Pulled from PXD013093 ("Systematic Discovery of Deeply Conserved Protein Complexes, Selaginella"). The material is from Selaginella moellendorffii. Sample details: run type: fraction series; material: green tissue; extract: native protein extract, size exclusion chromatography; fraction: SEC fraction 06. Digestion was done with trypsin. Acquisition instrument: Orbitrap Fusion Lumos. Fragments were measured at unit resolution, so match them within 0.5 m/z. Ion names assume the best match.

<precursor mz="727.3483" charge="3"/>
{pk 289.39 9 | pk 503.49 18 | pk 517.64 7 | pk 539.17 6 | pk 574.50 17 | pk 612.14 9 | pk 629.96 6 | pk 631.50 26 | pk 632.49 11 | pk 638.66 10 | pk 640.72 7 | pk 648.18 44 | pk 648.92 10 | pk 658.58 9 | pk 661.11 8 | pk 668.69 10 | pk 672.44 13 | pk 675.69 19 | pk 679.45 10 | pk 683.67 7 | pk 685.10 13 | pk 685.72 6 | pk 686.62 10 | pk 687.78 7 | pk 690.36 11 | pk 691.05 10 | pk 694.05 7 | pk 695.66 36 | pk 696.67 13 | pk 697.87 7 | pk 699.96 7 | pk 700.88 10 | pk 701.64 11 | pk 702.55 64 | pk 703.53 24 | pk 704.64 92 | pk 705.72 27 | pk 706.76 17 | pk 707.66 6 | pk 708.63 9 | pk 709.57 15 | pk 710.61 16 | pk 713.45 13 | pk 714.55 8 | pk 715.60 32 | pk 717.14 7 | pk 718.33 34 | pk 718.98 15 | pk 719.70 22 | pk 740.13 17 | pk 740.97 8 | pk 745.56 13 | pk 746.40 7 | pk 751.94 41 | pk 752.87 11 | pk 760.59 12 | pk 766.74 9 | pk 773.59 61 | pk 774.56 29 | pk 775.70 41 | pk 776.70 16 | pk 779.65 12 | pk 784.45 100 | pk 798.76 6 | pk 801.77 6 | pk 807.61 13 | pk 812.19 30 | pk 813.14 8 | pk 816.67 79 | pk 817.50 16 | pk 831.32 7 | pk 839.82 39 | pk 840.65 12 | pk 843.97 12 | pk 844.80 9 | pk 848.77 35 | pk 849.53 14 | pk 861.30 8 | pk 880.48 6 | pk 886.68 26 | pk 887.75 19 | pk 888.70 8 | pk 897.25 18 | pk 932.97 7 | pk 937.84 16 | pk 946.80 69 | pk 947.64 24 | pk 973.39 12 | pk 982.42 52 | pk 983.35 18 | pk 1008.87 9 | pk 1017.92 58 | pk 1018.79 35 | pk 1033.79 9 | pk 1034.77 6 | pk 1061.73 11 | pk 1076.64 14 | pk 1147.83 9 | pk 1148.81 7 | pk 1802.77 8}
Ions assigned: 289.39 [y3]; 503.49 [y5]; 631.50 [y6]; 702.55 [y7]; 773.59 [y8]; 886.68 [y9]; 1033.79 [y10]; 517.64 [y10++]; 718.33 [y14++]; 658.58 [b6]; 745.56 [b7]; 1076.64 [b10]; 539.17 [b10++]; 1147.83 [b11]; 574.50 [b11++]; 648.18 [b12++]; 704.64 [b13++]; 740.13 [b14++]; 775.70 [b15++]; 839.82 [b16++]; 897.25 [b17++]; 946.80 [b18++]; 982.42 [b19++]; 1017.92 [b20++]; 661.11 [y13-H2O++]; 709.57 [y14-H2O++]; 695.66 [b13-H2O++]; 766.74 [b15-H2O++]; 937.84 [b18-H2O++]; 1008.87 [b20-H2O++]; 632.49 [y6 iso1]; 703.53 [y7 iso1]; 746.40 [b7 iso1]; 774.56 [y8 iso1]; 887.75 [y9 iso1]; 1034.77 [y10 iso1]; 1148.81 [b11 iso1]
Possible sequences: {"ADRDEASPYAAM(+15.99)LAAQDVAAK": "secure, 99%"}
Modifications: oxidation on M12
Formula: C91H146N26O34S
Explained intensity: 49%
Cleavages seen: 13 of 20
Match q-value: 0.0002
Neutral mass: 2179.023 Da